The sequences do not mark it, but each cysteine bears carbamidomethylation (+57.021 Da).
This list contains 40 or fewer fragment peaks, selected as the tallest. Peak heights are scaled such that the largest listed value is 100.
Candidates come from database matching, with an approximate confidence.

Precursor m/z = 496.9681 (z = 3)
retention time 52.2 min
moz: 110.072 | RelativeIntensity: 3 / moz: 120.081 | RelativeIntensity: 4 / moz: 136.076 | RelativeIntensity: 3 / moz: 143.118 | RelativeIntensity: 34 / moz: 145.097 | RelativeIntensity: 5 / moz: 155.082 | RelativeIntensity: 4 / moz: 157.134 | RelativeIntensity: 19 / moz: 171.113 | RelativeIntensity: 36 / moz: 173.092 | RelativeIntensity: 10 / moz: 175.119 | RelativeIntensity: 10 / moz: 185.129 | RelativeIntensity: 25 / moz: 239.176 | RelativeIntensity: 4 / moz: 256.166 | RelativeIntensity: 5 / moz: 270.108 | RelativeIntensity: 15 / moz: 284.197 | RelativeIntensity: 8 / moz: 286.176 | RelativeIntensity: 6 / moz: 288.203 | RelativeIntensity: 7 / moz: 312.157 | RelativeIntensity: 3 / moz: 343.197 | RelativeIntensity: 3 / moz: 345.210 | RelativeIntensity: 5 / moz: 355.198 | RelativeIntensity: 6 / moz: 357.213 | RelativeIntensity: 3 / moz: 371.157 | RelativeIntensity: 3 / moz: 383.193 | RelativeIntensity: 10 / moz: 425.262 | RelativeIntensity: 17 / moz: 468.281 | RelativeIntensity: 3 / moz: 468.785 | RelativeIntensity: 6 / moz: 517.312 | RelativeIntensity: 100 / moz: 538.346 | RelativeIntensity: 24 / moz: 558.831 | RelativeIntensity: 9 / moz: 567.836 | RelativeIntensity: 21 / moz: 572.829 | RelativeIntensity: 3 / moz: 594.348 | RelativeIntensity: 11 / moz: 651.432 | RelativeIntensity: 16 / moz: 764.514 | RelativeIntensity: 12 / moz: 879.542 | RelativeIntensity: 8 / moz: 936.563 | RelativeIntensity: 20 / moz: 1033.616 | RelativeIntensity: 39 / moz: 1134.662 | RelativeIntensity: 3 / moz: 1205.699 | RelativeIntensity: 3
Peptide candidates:
1. VAIATPGDLLLHIR - 99%
PTMs: none; Chemical formula: C68H117N19O18; Calculated monoisotopic mass: 1487.8824 Da; Precursor mass error: +0.0 ppm; Bond coverage: 12 of 13; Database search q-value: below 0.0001; Species: Cupriavidus necator; Order not fixed by the main ion series: V1-A2
Peak assignments:
y9++ 517.312
y9 1033.616
b2 171.113
a2 143.118
internal AI 185.129
y4 538.346
y10++ 567.836
y8 936.563
internal AI-CO 157.134
y3 425.262
y5 651.432
internal PGD 270.108
y6 764.514
y11-H2O++ 594.348
internal AT 173.092
y1 175.119
internal PGDL 383.193
y10-H2O++ 558.831
b3 284.197
y7 879.542
y2 288.203
y8++ 468.785
internal IAT 286.176
internal AIA 256.166
internal AT-CO 145.097
internal PG 155.082
y10 1134.662
y11 1205.699
internal AIAT 357.213
internal TPGD 371.157
imm(H) 110.072

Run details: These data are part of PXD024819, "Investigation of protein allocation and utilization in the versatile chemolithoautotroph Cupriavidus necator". The analysed material came from Cupriavidus necator H16. Experimental condition: strain: H16 (DSM 428); genome: GCA_000009285.2; material: whole cells; setting: chemostat steady state; medium: minimal medium, ammonium limitation (fructose carbon source); dilution rate: 0.25 per hour. Proteolytic enzyme: trypsin. Precursors were fragmented using HCD; instrument: Q Exactive HF.